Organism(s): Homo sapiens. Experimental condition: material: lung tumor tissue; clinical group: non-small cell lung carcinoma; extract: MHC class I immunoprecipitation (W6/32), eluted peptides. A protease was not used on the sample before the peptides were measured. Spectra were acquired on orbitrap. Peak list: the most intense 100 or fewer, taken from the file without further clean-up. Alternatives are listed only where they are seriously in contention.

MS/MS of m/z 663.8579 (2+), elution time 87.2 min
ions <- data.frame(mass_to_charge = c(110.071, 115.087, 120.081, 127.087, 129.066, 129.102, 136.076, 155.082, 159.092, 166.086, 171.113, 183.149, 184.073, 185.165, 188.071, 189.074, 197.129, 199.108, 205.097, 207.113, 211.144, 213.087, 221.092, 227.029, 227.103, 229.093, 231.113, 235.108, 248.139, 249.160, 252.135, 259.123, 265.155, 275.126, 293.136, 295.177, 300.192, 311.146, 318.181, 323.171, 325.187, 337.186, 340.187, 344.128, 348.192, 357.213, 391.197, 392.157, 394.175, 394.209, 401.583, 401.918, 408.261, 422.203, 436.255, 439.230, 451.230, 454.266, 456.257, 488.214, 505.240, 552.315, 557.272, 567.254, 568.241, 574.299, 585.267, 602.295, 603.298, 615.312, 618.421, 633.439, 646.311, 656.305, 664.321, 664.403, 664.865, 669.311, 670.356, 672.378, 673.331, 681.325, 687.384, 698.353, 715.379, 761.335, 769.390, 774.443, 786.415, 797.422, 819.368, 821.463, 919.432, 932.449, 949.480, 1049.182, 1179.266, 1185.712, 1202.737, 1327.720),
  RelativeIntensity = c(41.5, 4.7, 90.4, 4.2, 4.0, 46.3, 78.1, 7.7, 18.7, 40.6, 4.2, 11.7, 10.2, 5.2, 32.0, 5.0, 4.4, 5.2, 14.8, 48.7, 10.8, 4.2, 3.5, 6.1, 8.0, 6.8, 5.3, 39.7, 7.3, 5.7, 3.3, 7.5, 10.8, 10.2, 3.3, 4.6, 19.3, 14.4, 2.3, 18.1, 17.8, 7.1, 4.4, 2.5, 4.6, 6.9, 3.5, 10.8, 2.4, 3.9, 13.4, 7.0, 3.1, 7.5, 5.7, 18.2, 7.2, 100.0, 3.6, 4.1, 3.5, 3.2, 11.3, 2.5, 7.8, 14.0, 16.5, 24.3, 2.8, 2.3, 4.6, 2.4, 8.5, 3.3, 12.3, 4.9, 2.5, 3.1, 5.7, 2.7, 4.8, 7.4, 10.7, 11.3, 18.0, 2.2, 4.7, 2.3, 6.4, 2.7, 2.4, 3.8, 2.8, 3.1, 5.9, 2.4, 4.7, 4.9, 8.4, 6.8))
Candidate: AYIPLNNYLVF
Match probability: 99%
Monoisotopic mass: 1325.7020 Da | Error: -0.5 ppm | Explained intensity: 38% | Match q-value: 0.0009 | Source protein: NEDD8-activating enzyme E1 catalytic subunit (UBA3, Q8TBC4) | Position in protein: 335-345 | Taxon: Homo sapiens
Ion assignments:
ion	m/z
Imm-F	120.081
Imm-Y	136.076
y1	166.086
a2	207.113
b2	235.108
y2	265.155
internal-PLN	325.187
b3	348.192
internal-NYL	391.197
internal-NNY	392.157
internal-PLNN	439.230
internal-LNNY	505.240
internal-PLNNY	602.295
internal-PLNNY iso1	603.298
b6	672.378
internal-PLNNYL	715.379
y6	769.390
b7	786.415
b8-NH3	932.449
b8	949.480